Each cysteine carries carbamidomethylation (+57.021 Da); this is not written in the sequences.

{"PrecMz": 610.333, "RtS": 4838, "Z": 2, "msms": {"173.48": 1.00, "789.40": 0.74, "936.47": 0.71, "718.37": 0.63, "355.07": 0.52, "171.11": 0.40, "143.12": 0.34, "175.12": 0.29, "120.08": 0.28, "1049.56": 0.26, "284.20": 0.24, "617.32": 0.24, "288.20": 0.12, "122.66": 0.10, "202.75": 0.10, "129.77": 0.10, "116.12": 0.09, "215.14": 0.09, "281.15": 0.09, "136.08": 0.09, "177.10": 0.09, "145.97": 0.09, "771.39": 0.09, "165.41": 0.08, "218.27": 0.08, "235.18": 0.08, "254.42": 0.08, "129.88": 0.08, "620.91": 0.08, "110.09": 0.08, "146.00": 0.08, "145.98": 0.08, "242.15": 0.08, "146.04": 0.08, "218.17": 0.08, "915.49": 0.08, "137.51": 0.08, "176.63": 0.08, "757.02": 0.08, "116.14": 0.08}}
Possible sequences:
* AVLFATGAQWR (prob. 99%)
Modifications: none; Elemental formula: C57H86N16O14; Cleavages seen: 6 of 10; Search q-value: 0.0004; Taxon: Nitratidesulfovibrio vulgaris; Neutral mass: 1218.651 Da; Residues whose order the peaks leave open: A1-V2, G7-W10
Peak identities: 120.08 immonium F; 143.12 a2+; 171.11 b2+; 175.12 y1+; 284.20 b3+; 617.32 y5+; 718.37 y6+; 771.39 y7-H2O+; 789.40 y7+; 936.47 y8+; 1049.56 y9+

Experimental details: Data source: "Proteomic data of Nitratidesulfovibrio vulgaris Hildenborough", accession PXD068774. The sample is from Nitratidesulfovibrio vulgaris str. Hildenborough. Conditions of this sample: strain: Hildenborough DSM 644; material: whole cell pellet; treatment: no sulfamethoxazole; dose: 0 µM; medium: hydrogen, acetate, sulfate; time: day 31, late stationary phase; extract: tryptic digest of crude extract. Protein digestion was performed with trypsin. MS/MS on Orbitrap Fusion, fragmentation by HCD.